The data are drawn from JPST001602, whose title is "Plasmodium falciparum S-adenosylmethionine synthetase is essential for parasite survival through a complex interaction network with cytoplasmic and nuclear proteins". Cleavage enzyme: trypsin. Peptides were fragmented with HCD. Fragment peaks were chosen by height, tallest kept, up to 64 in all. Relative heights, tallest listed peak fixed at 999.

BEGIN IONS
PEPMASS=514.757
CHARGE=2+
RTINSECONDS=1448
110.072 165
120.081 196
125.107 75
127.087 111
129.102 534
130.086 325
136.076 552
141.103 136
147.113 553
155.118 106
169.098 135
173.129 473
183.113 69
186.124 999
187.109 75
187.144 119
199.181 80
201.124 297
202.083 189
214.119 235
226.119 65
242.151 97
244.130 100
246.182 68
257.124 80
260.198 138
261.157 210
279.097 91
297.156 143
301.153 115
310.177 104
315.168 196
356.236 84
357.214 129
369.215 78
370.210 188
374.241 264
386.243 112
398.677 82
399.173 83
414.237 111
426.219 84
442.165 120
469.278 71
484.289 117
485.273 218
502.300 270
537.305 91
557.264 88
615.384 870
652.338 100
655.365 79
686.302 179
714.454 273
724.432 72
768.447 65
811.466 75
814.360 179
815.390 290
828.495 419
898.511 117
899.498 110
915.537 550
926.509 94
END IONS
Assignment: NVYDYLNK
Certainty: 0.99
Chemical formula: C47H69N11O15; Calculated mass: 1027.4975 Da; Intensity explained: 36%; Backbone bonds with an ion: 6 of 7; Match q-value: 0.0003; Neutral mass: 1027.499 Da; Order not shown by the fragments: N1-V2
What each peak is: 186.124 -> a_2, 147.113 -> y_1, 136.076 -> Imm-Y, 129.102 -> y_1-18, 130.086 -> y_1-17, 815.390 -> y_6, 374.241 -> y_3, 214.119 -> b_2, 261.157 -> y_2, 357.214 -> y_3-17, 442.165 -> internal-YDY, 244.130 -> y_2-17, 652.338 -> y_5, 537.305 -> y_4
Further peaks fit a co-eluting peptide: LSNVLQQVK (2+), giving 201.124 -> b_2, 246.182 -> y_2, 315.168 -> b_3, 414.237 -> b_4, 502.300 -> y_4, 615.384 -> y_5, 714.454 -> y_6, 828.495 -> y_7